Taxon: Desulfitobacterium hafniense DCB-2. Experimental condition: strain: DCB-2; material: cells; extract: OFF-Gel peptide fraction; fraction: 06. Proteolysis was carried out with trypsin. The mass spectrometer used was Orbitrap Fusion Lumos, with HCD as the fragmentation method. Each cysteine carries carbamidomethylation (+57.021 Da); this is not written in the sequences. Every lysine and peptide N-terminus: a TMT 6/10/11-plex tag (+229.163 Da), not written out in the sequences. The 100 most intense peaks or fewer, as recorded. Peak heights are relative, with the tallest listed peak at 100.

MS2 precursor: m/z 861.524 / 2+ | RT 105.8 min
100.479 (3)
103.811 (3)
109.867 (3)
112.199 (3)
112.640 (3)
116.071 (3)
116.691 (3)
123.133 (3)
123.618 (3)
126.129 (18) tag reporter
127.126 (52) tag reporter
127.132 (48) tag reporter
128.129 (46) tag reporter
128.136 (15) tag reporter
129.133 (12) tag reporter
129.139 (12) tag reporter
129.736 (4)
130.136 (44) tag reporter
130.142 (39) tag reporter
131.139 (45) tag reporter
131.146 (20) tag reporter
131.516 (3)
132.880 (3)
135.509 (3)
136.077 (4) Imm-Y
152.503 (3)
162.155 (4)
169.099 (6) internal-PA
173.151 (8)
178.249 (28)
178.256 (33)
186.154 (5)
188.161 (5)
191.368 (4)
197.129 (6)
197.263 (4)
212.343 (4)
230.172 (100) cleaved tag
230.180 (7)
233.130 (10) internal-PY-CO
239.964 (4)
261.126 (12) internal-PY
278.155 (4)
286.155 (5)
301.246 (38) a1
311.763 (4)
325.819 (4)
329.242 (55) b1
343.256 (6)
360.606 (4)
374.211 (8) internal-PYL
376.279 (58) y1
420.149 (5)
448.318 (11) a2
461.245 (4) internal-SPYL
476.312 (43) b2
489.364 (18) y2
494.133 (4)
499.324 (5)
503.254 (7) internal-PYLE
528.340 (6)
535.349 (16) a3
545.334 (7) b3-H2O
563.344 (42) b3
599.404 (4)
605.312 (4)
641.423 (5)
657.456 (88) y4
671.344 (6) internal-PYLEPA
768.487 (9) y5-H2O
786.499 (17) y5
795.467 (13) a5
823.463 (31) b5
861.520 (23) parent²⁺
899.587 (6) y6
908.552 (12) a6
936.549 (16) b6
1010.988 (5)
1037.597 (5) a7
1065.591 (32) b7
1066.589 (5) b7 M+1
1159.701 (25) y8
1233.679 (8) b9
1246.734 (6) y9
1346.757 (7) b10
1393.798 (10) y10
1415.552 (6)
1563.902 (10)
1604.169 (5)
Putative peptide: VFSPYLEPAIK
Match probability: 99%
Mods: only the fixed ones | Monoisotopic mass: 1721.0169 Da | Matched intensity: 82% | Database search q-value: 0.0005 | From protein: Acetamidase/Formamidase (Dhaf_3981, B8FSX8) | Residues: 14-24 | Measured neutral mass: 1721.033 Da | Termini: one end was not made by the enzyme